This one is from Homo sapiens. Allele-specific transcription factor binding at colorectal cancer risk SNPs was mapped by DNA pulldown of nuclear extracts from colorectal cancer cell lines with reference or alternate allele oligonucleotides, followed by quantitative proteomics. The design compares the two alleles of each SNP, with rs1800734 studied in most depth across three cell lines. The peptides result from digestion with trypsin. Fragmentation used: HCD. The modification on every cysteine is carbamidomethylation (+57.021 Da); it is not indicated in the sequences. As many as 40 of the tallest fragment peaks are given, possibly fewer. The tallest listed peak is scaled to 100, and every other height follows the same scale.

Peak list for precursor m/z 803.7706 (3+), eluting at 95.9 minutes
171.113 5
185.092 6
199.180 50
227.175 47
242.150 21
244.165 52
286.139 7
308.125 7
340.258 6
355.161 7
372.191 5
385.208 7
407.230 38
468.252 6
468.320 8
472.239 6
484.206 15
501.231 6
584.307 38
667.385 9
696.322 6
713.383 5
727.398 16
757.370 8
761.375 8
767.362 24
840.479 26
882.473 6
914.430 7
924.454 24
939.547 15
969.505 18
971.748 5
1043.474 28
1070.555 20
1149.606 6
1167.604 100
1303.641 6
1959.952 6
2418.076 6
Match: LIIQSN[+0.9840]GLVTTTPTSSQFLYPK
ID confidence: very strong
Other possibilities: none
PTMs: deamidation on N6; Calculated mass: 2408.2839 Da; Error: +2.5 ppm; Matched intensity: 73%; Species: Homo sapiens; Observed mass: 2408.290 Da; Order not fixed by the main ion series: S5-G7, S16-Q17, F18-L19, P21-K22
Annotated peaks: y2 at 244.165, y3 at 407.230, y5 at 667.385, y7 at 882.473, y8 at 969.505, y9 at 1070.555, y10 at 1167.604, y10++ at 584.307, b2 at 227.175, b3 at 340.258, b4 at 468.320, b7 at 727.398, b8 at 840.479, b9 at 939.547, y10-H2O at 1149.606, a2 at 199.180, int GL at 171.113, int IQ at 242.150, int N[+0.9840]GL at 286.139, int N[+0.9840]GLV at 385.208, int PTSSQ at 501.231